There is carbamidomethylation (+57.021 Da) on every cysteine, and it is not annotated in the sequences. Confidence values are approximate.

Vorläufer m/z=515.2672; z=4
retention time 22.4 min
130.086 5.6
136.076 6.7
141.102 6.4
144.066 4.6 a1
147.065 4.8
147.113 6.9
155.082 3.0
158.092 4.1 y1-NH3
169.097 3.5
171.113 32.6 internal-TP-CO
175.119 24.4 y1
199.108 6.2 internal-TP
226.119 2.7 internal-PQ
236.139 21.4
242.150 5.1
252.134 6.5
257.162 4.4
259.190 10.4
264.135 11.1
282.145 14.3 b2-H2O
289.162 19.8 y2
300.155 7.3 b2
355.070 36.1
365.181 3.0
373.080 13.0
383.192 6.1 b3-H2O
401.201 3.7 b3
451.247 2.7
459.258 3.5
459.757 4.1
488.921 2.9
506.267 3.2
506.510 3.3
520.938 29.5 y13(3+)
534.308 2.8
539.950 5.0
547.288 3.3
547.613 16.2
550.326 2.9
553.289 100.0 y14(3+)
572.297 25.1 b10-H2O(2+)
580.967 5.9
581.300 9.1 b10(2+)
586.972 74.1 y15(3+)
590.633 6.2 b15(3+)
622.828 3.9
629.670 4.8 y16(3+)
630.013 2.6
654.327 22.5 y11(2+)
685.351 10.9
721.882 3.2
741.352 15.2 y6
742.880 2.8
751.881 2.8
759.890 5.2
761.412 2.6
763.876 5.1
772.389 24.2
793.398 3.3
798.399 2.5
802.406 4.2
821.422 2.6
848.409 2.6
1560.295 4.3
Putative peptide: (ac)-EKTPPRPQGQRPEPENR
Conf.: 99%
Modifications: acetylation on the N-terminus; Calculated monoisotopic mass: 2057.0402 Da; Matched intensity: 59%; Cleavages seen: 9 of 16; Protein match: E3 ubiquitin-protein ligase RNF185 (RNF185, Q96GF1); Protein positions: 104-120; Taxon: Homo sapiens; Measured neutral mass: 2057.040 Da; Residues the ladder does not order: P5-R6, P7-Q10, P12-E15

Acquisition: Derived from Homo sapiens. Proteins were cut into peptides with trypsin. The fragmentation method was HCD.